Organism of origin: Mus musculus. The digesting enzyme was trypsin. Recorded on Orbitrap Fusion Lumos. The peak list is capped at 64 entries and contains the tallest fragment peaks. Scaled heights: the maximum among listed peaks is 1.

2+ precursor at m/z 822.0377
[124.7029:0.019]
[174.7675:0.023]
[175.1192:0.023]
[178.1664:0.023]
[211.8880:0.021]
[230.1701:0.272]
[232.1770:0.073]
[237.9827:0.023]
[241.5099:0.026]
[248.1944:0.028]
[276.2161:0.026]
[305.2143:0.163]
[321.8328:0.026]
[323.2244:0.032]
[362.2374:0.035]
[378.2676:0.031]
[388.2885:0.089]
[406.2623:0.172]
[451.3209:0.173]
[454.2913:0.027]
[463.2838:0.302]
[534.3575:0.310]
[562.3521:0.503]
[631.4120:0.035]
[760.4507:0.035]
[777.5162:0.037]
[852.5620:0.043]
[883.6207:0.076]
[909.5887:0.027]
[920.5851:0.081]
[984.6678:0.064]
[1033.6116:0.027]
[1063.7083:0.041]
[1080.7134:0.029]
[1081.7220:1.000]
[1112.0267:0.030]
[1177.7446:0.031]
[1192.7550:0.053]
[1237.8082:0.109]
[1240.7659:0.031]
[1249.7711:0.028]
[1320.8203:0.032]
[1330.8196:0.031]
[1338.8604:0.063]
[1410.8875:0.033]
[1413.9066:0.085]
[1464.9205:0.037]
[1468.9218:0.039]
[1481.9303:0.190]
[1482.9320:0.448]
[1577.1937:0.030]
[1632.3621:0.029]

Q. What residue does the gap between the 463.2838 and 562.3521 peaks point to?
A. gap=99.0683; residue=valine (V); residue mass=99.0684

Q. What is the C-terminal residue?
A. Lysine (K).

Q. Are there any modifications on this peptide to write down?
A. Yes, record a TMTpro tag on the N-terminus, a TMTpro tag on K6 and a TMTpro tag on K7.

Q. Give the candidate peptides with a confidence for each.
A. [TMTpro]-TGVPTK[TMTpro]K[TMTpro] - 0.99

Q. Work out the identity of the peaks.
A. y1 at 451.3209 | y2 at 883.6207 | y3 at 984.6678 | y4 at 1081.7220 | y6 at 1237.8082 | b1 at 406.2623 | b2 at 463.2838 | b3 at 562.3521 | b5 at 760.4507 | b6 at 1192.7550 | y4-18 at 1063.7083 | a1 at 378.2676 | a3 at 534.3575 | PTK[TMTpro] internal at 631.4120 | intact tag at 305.2143

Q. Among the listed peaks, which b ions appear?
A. b1, b2, b3, b5 and b6.